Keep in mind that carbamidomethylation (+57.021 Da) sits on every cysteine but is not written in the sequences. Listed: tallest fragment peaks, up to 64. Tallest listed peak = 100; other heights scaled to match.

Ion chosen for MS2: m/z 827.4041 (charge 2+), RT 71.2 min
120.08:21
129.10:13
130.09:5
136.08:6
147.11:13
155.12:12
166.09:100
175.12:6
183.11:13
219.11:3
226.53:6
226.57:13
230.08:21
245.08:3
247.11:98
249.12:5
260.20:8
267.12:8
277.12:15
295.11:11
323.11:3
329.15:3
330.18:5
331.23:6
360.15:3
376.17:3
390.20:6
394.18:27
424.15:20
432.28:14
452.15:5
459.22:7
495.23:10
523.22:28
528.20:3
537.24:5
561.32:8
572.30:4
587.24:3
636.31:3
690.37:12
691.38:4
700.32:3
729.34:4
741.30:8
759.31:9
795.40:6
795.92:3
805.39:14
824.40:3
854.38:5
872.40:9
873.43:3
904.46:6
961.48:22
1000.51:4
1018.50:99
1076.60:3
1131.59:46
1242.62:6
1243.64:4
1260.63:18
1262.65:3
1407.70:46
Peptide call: VM[Oxidation]FEIGGVDEETAIK
Probability correct: 0.99
Not ruled out: none in contention
Molecular formula: C72H116N16O26S; Monoisotopic mass: 1652.7967 Da; Intensity explained: 72%; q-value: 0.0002; Protein: Large ribosomal subunit protein uL16 (rplP, H9UD90); Location: 102-116; Taxon: Fervidobacterium pennivorans; Residues whose order the peaks leave open: V1-M2
Fragment assignments:
imm F 120.08
y1-H2O 129.10
y1-NH3 130.09
y1 147.11
b2-CH4SO 183.11
a2 219.11
internal-DE 245.08
b2 247.11
internal-FE-CO 249.12
y2 260.20
internal-M[Oxidation]F-CO 267.12
internal-FE 277.12
internal-M[Oxidation]F 295.11
internal-GGVD 329.15
b3-CH4SO 330.18
y3 331.23
b3-H2O 376.17
internal-FEI 390.20
b3 394.18
internal-M[Oxidation]FE 424.15
y4 432.28
b4-CH4SO 459.22
a4 495.23
b4 523.22
internal-M[Oxidation]FEI 537.24
y5 561.32
b5-CH4SO 572.30
b5 636.31
y6 690.37
parent-CH4SO++ 795.40
y7 805.39
y8 904.46
y9 961.48
y10 1018.50
y11 1131.59
y12-H2O 1242.62
y12 1260.63
y13 1407.70

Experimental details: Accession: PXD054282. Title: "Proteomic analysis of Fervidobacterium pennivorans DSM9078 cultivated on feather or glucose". This sample is of Fervidobacterium pennivorans DSM 9078 origin. Sample conditions: strain: DSM 9078; genome: CP003260. Peptides were generated by digestion with trypsin. Data were collected on Orbitrap Exploris 480.